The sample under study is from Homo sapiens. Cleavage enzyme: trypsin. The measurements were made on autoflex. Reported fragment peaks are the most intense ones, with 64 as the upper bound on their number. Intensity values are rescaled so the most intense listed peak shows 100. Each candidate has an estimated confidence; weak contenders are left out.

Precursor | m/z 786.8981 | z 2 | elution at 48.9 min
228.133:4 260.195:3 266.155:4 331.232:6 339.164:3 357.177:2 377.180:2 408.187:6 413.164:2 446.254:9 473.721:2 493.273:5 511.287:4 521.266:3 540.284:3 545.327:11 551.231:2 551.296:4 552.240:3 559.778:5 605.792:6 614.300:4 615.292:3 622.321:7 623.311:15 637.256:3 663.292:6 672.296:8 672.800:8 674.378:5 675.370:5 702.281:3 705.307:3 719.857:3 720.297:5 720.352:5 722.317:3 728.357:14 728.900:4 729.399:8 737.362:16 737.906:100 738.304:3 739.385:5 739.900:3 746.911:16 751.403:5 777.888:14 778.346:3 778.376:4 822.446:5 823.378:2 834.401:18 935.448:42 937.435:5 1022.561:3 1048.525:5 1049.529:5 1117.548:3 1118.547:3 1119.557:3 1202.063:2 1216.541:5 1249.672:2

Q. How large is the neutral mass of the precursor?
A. It comes to 1571.782 Da, via (m/z − 1.00728) × 2.

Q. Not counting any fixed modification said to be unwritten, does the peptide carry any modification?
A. Yes, specifically phosphorylation on S2.

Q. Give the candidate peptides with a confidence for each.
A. RS[Phospho]NLSLASLTFQR
Estimated confidence: 0.98

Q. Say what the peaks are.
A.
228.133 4 n/a
260.195 3 n/a
266.155 4 n/a
331.232 6 n/a
339.164 3 n/a
357.177 2 n/a
377.180 2 internal TFQ
408.187 6 n/a
413.164 2 n/a
446.254 9 n/a
473.721 2 n/a
493.273 5 n/a
511.287 4 n/a
521.266 3 n/a
540.284 3 b5-H3PO4+
545.327 11 n/a
551.231 2 b4+
551.296 4 y4+
552.240 3 n/a
559.778 5 n/a
605.792 6 n/a
614.300 4 n/a
615.292 3 n/a
622.321 7 n/a
623.311 15 n/a
637.256 3 n/a
663.292 6 n/a
672.296 8 n/a
672.800 8 n/a
674.378 5 n/a
675.370 5 n/a
702.281 3 n/a
705.307 3 n/a
719.857 3 n/a
720.297 5 n/a
720.352 5 n/a
722.317 3 n/a
728.357 14 n/a
728.900 4 n/a
729.399 8 n/a
737.362 16 n/a
737.906 100 p-H3PO4++
738.304 3 n/a
739.385 5 n/a
739.900 3 n/a
746.911 16 n/a
751.403 5 y6+
777.888 14 p-H2O++
778.346 3 n/a
778.376 4 p-NH3++
822.446 5 y7+
823.378 2 n/a
834.401 18 n/a
935.448 42 n/a
937.435 5 n/a
1022.561 3 y9+
1048.525 5 n/a
1049.529 5 n/a
1117.548 3 n/a
1118.547 3 n/a
1119.557 3 n/a
1202.063 2 n/a
1216.541 5 n/a
1249.672 2 y11+

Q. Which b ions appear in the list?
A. b4.